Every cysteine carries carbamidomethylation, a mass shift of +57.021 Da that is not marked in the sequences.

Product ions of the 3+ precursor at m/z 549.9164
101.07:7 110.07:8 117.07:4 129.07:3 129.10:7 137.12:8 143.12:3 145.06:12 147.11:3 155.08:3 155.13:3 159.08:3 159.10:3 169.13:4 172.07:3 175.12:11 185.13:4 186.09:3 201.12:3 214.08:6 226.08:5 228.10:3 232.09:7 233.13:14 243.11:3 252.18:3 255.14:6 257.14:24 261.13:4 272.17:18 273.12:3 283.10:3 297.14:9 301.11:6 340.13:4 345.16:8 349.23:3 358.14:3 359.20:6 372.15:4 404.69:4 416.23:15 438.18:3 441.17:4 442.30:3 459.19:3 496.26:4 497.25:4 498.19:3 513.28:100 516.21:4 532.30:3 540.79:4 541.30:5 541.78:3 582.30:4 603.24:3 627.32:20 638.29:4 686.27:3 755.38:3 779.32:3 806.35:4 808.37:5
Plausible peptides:
1. SGSSGTGSTGNQNPGSPR, 99%
PTMs: none
Monoisotopic mass: 1646.7245 Da
Error: +1.8 ppm
Cleavages seen: 10 of 17
Protein match: Fibrinogen alpha chain (FGA, P02671)
Organism: Homo sapiens
Peak assignments: 513.28: y5; 257.14: y5²⁺; 627.32: y6; 272.17: y2; 416.23: y4; 145.06: b2; 175.12: y1; 232.09: b3; 101.07: Q immonium; 255.14: y2-NH3; 301.11: b4-H2O; 214.08: b3-H2O; 359.20: y3; 117.07: a2; 496.26: y5-NH3; 516.21: b7-H2O; 159.08: internal-GT; 155.08: internal-PG; 755.38: y7; 459.19: b6-H2O; 273.12: internal-TGN; 243.11: internal-NQ; 603.24: b8-H2O; 358.14: b5-H2O; 172.07: internal-GN; 779.32: b10

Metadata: Sample source (organism): Homo sapiens. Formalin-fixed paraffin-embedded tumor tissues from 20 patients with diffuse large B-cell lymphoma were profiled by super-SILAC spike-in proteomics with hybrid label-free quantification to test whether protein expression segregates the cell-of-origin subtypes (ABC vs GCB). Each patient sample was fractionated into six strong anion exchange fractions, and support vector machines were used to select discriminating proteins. Sample details: material: formalin-fixed paraffin-embedded tumor tissue; clinical group: diffuse large B-cell lymphoma; mixed: patient tumor and super-SILAC cell line standard; extract: tryptic peptides, strong anion exchange fractionation. Fragmentation was carried out by HCD.